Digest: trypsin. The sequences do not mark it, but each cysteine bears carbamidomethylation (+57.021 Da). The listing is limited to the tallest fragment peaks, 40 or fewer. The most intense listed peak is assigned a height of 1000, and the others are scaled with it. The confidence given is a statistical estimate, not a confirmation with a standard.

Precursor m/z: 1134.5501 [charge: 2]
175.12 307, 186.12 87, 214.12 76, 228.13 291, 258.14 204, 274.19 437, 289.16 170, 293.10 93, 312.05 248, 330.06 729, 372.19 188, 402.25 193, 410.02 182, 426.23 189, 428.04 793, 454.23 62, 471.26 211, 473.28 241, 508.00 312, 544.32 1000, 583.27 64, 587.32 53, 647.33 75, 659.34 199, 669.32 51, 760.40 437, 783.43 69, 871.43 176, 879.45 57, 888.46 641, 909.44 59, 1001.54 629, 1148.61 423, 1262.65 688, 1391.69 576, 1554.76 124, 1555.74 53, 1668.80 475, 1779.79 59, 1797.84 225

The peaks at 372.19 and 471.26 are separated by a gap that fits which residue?
The two peaks differ by 99.07; this matches valine (V), residue mass 99.07.

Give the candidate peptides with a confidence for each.
SGLNVENYENFIQTDAAINR
Conf.: 99%

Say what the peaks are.
175.12 (y1), 289.16 (y2), 402.25 (y3), 473.28 (y4), 544.32 (y5), 659.34 (y6), 760.40 (y7), 888.46 (y8), 1001.54 (y9), 1148.61 (y10), 1262.65 (y11), 1391.69 (y12), 1554.76 (y13), 1668.80 (y14), 1797.84 (y15), 258.14 (b3), 372.19 (b4), 471.26 (b5), 871.43 (y8-NH3), 454.23 (b5-NH3), 583.27 (b6-NH3), 186.12 (internal NV-CO), 214.12 (internal NV), 228.13 (internal LN)